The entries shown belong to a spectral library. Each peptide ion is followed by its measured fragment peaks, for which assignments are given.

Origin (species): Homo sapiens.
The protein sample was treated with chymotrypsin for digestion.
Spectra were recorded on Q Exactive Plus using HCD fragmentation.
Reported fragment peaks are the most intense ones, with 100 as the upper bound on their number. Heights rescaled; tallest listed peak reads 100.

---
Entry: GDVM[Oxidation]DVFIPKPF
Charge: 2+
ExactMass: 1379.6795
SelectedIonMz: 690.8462
mz: [101.071, 102.055, 104.053, 110.071, 120.081, 129.102, 132.102, 136.075, 156.076, 157.133, 159.091, 165.054, 166.086, 169.133, 173.128, 182.081, 183.112, 183.149, 185.129, 185.164, 187.144, 188.070, 197.128, 201.123, 205.098, 210.025, 211.143, 212.102, 213.087, 213.160, 215.102, 215.139, 221.128, 226.118, 226.154, 227.176, 228.134, 229.118, 229.154, 233.095, 233.165, 234.124, 244.128, 247.111, 261.160, 263.070, 263.138, 272.124, 286.138, 309.154, 311.171, 327.166, 328.185, 339.237, 343.197, 355.160, 362.137, 362.173, 391.234, 411.225, 419.156, 429.235, 433.209, 461.204, 470.185, 488.285, 509.210, 516.173, 534.182, 535.321, 551.239, 569.254, 588.232, 601.369, 605.260, 615.244, 616.239, 628.297, 630.212, 633.273, 642.295, 668.340, 677.833, 682.823, 731.260, 748.440, 752.327, 767.398, 780.317, 796.429, 806.367, 829.403, 830.323, 847.497, 927.376, 962.534, 1042.404, 1109.550, 1141.464, 1168.582]
abundance: [2, 3, 4, 6, 24, 35, 7, 9, 2, 4, 3, 2, 11, 2, 5, 7, 3, 3, 2, 8, 2, 5, 4, 9, 6, 6, 4, 2, 2, 3, 2, 2, 4, 4, 66, 2, 2, 9, 10, 4, 2, 3, 6, 3, 2, 11, 100, 16, 2, 3, 3, 2, 3, 5, 2, 3, 17, 3, 7, 4, 7, 2, 3, 3, 3, 41, 3, 6, 7, 3, 2, 6, 2, 10, 2, 2, 2, 2, 2, 7, 4, 3, 2, 3, 5, 11, 2, 2, 3, 2, 3, 2, 2, 3, 3, 6, 4, 2, 3, 3]
assignment: [null, null, "immonium M", null, "immonium F", null, null, null, null, null, null, null, "y1", null, null, null, null, null, null, null, null, null, null, null, null, null, null, null, null, null, null, null, null, null, null, null, null, null, null, null, null, null, "a3", null, null, null, "y2", "b3", null, null, null, null, null, "int IPK", null, "b4-CH4SO", "int DVM[Oxidation]", "int DVF", "y3", null, "b4", null, null, "int VM[Oxidation]DV", "b5-CH4SO", "y4", null, "b5-H2O", "b5", null, null, "b6-CH4SO", null, "y5", null, "b6-H2O", null, null, null, null, null, null, null, null, null, "y6", "a7", null, "b7", null, null, "b8-CH4SO", null, "y7", null, "y8", null, "y9", null, null]
Confidence: 0.99

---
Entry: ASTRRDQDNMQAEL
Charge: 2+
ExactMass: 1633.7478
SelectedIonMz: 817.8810
mz: [104.053, 110.071, 120.081, 129.102, 160.042, 167.019, 169.015, 176.019, 178.053, 194.030, 200.103, 201.087, 210.025, 212.021, 212.041, 241.997, 243.133, 272.133, 279.133, 280.130, 298.140, 339.966, 341.964, 358.172, 359.974, 369.176, 374.151, 387.188, 417.215, 432.092, 435.221, 441.061, 445.184, 457.214, 459.269, 460.238, 465.722, 469.203, 485.116, 487.212, 488.228, 503.128, 513.228, 514.230, 514.310, 522.746, 523.227, 558.249, 577.330, 579.746, 588.263, 589.351, 611.278, 629.278, 630.299, 633.312, 633.636, 636.310, 643.776, 652.293, 670.309, 670.787, 673.811, 679.299, 686.322, 687.351, 687.811, 692.012, 692.346, 692.680, 704.335, 705.329, 709.337, 709.830, 722.380, 738.334, 738.831, 743.817, 752.331, 761.338, 795.877, 796.365, 799.398, 800.398, 801.377, 802.868, 808.874, 809.368, 844.443, 877.421, 913.401, 915.475, 930.435, 948.404, 1027.445, 1064.536, 1066.523, 1158.492, 1286.537, 1357.567]
abundance: [8, 8, 6, 23, 9, 66, 8, 14, 23, 13, 7, 14, 93, 9, 18, 9, 15, 6, 12, 7, 17, 8, 8, 7, 6, 19, 7, 7, 6, 24, 10, 7, 9, 10, 7, 6, 56, 9, 6, 9, 6, 7, 7, 10, 5, 10, 10, 13, 12, 6, 10, 6, 7, 13, 7, 11, 7, 10, 8, 25, 7, 6, 8, 11, 8, 17, 15, 16, 16, 7, 10, 12, 9, 11, 6, 8, 12, 8, 46, 100, 9, 6, 8, 18, 8, 6, 36, 47, 5, 10, 8, 6, 36, 7, 8, 31, 16, 12, 8, 6]
assignment: ["immonium M", null, null, null, null, null, null, null, null, null, null, null, null, null, null, null, "y2-H2O", null, null, null, null, null, null, null, null, null, "int NMQ", null, null, null, null, null, "int NMQA", null, null, "y4", "b8++", null, null, null, null, null, null, "b9-NH3++", null, "b9++", null, null, null, "b10-NH3++", "b10++", null, null, null, null, null, null, null, "b11-NH3++", "b11++", null, null, null, "b12-NH3++", null, "b6", "b12++", null, null, null, null, null, null, null, null, null, null, "b13-NH3++", "b13++", null, null, null, null, null, null, null, "precursor-H2O++", "precursor-NH3++", null, null, "b8-NH3", null, "b8", "y8", "b9-NH3", null, null, "b10-NH3", null, null]
Confidence: 0.99

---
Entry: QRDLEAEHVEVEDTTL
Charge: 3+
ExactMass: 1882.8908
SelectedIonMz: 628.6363
mz: [101.071, 101.400, 102.055, 110.071, 118.014, 120.081, 129.102, 130.065, 130.349, 132.102, 136.076, 139.086, 159.091, 167.082, 177.686, 178.053, 182.080, 185.092, 187.144, 188.938, 199.071, 201.122, 203.103, 210.025, 215.138, 227.065, 229.118, 233.149, 245.077, 247.110, 298.175, 305.824, 310.103, 328.111, 328.187, 344.143, 399.260, 400.192, 414.529, 476.234, 481.231, 481.719, 490.232, 513.277, 525.768, 539.765, 563.942, 564.260, 570.276, 570.600, 573.259, 578.935, 590.292, 595.289, 595.778, 601.301, 602.280, 604.289, 607.959, 610.623, 611.298, 616.629, 624.316, 639.822, 642.322, 643.311, 644.810, 653.822, 701.412, 704.339, 709.329, 709.829, 713.356, 718.343, 766.849, 767.347, 775.856, 776.358, 796.355, 803.876, 804.369, 808.365, 808.860, 817.375, 818.865, 826.374, 842.399, 845.880, 858.885, 859.387, 867.892, 979.461, 980.449, 1078.534, 1207.553]
abundance: [2, 2, 9, 25, 2, 6, 16, 3, 2, 62, 7, 2, 3, 4, 3, 3, 3, 7, 6, 2, 11, 3, 4, 8, 6, 4, 7, 39, 4, 3, 6, 2, 5, 3, 3, 4, 3, 4, 2, 10, 6, 5, 57, 3, 4, 29, 3, 4, 4, 3, 7, 16, 7, 4, 13, 3, 4, 100, 4, 3, 5, 12, 4, 10, 10, 4, 6, 50, 4, 3, 8, 9, 8, 41, 16, 17, 49, 51, 4, 4, 14, 9, 15, 44, 5, 11, 34, 7, 6, 11, 6, 14, 5, 14, 5]
assignment: ["a1", null, "immonium E", "immonium H", null, null, null, null, null, "y1", null, null, null, null, null, null, null, "int TT-H2O", null, null, null, "int DL-CO", "int TT", null, "y2-H2O", "int ED-H2O", "int DL", "y2", "int ED", null, null, null, null, null, "int VEV", "int VED", null, "b3", null, null, "b8-H2O++", "b8-NH3++", "b8++", "b4", null, "b9++", null, null, null, null, null, null, null, null, "b10-NH3++", null, null, "b10++", null, null, null, null, null, null, "b5", null, null, "b11++", null, null, null, "b12-NH3++", "b6", "b12++", "b13-H2O++", "b13-NH3++", "b13++", "b13++ isotope", null, null, null, null, null, "b14-H2O++", null, "b14++", "b7", null, null, null, "b15-H2O++", "b8", null, "b9", null]
Confidence: 0.99

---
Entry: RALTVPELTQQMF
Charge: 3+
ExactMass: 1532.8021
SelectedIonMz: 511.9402
mz: [101.071, 103.055, 104.053, 119.082, 120.081, 129.066, 129.102, 133.086, 136.076, 143.118, 146.092, 149.060, 166.086, 182.081, 188.070, 195.076, 197.128, 199.107, 201.123, 210.025, 212.102, 213.086, 215.139, 221.150, 227.102, 229.154, 230.113, 239.113, 239.150, 240.097, 247.140, 257.124, 260.106, 271.153, 276.144, 285.150, 293.663, 297.126, 325.187, 326.171, 331.150, 340.186, 340.667, 341.144, 341.225, 343.196, 349.180, 358.172, 368.190, 371.137, 398.251, 407.174, 414.281, 423.223, 424.267, 425.184, 440.765, 441.234, 442.277, 454.228, 458.260, 469.324, 471.254, 482.284, 489.213, 490.797, 491.289, 495.338, 497.319, 523.333, 534.253, 541.345, 546.316, 551.280, 552.271, 555.321, 569.292, 586.320, 601.828, 610.342, 619.350, 654.311, 662.317, 679.343, 680.328, 697.350, 735.366, 739.452, 767.439, 811.359, 828.386, 852.544, 880.522, 937.545, 953.571, 963.562, 964.554, 981.572, 993.464, 1109.629]
abundance: [25, 3, 43, 3, 79, 7, 13, 2, 4, 2, 4, 2, 70, 2, 2, 2, 4, 7, 2, 3, 4, 3, 4, 2, 21, 2, 15, 4, 2, 10, 3, 10, 2, 2, 6, 5, 5, 14, 2, 2, 5, 11, 3, 5, 4, 2, 3, 11, 2, 2, 7, 4, 4, 12, 18, 2, 4, 8, 42, 2, 4, 6, 3, 5, 2, 4, 8, 3, 14, 3, 2, 100, 4, 6, 2, 2, 12, 7, 2, 2, 4, 2, 4, 5, 6, 17, 2, 5, 44, 2, 2, 3, 18, 2, 3, 6, 3, 10, 2, 6]
assignment: ["immonium Q", null, "immonium M", null, "immonium F", null, null, null, null, null, null, null, "y1", null, null, null, "int VP", "int PE-CO", "int TV", null, "int TQ-H2O", null, "int LT", null, "int PE", null, "int TQ", null, null, null, null, "int QQ", "int QM", null, null, null, null, "y2", "int LTQ-H2O", "int VPE", null, "int PEL", null, null, "b3", "int LTQ", null, "int TQQ", null, null, null, "y3-H2O", "a4", null, "b4-H2O", "y3", "b8++", "int PELT", "b4", null, null, null, "int LTQQ", "b9-H2O++", "int TQQM", null, "b9++", null, null, "b5-H2O", null, "b5", "b10-H2O++", null, null, "b10++", "int PELTQ", null, null, "b11-H2O++", "b11++", null, null, null, null, "int PELTQQ", null, null, "b7", null, null, null, "b8", null, "a9", "b9-H2O", null, "b9", "y8", "b10"]
Confidence: 0.99

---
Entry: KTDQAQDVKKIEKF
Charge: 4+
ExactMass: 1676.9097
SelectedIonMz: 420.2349
mz: [101.071, 102.055, 104.053, 110.072, 120.081, 123.989, 129.066, 129.102, 131.081, 132.102, 133.061, 136.076, 145.061, 159.076, 160.042, 165.055, 166.086, 173.055, 178.053, 182.081, 187.107, 192.014, 192.998, 195.113, 200.139, 209.030, 210.025, 217.082, 223.124, 226.082, 227.066, 232.611, 240.018, 240.134, 241.020, 242.150, 244.092, 255.108, 273.118, 279.098, 279.134, 294.181, 296.124, 297.860, 345.176, 359.169, 362.203, 362.248, 363.201, 363.750, 373.215, 396.753, 402.111, 402.189, 402.683, 411.189, 411.726, 414.235, 423.222, 430.264, 437.198, 446.286, 451.266, 456.208, 468.253, 473.234, 476.282, 476.775, 485.283, 486.273, 489.216, 503.798, 509.317, 525.268, 527.250, 530.229, 536.303, 543.279, 544.276, 558.826, 559.318, 561.298, 565.314, 566.291, 567.825, 599.354, 603.350, 627.419, 639.310, 640.299, 657.321, 658.306, 658.864, 659.295, 664.403, 681.317, 707.364, 723.365, 792.498, 902.483]
abundance: [6, 3, 1, 5, 25, 2, 2, 36, 5, 4, 1, 26, 2, 3, 4, 6, 11, 3, 11, 13, 3, 7, 2, 1, 3, 1, 100, 2, 2, 2, 1, 2, 2, 4, 2, 2, 2, 2, 3, 1, 2, 4, 1, 3, 4, 4, 5, 2, 3, 2, 1, 3, 2, 1, 2, 2, 2, 4, 1, 1, 2, 6, 2, 7, 1, 5, 2, 5, 2, 2, 2, 8, 1, 2, 2, 1, 2, 4, 3, 3, 10, 2, 2, 2, 3, 6, 3, 2, 1, 2, 5, 8, 2, 3, 3, 5, 1, 2, 2, 1]
assignment: ["immonium Q", "immonium E", null, null, "immonium F", null, null, null, null, null, null, null, null, null, null, null, "y1", null, null, null, null, null, null, null, null, null, null, null, null, null, null, null, null, null, null, null, null, null, null, null, null, "y2", null, "y7+++", "b3", null, null, null, null, null, null, "y6++", null, null, null, null, null, null, "y3", null, null, "y7++", null, "b4-NH3", null, "b4", null, null, null, null, null, "y8++", null, null, "b5-NH3", null, "y4", null, "b5", "y9-H2O++", "y9-NH3++", null, null, null, "y9++", null, "y10++", null, null, null, null, null, "y11-NH3++", null, "y5", null, null, null, "y6", null]
Confidence: 0.99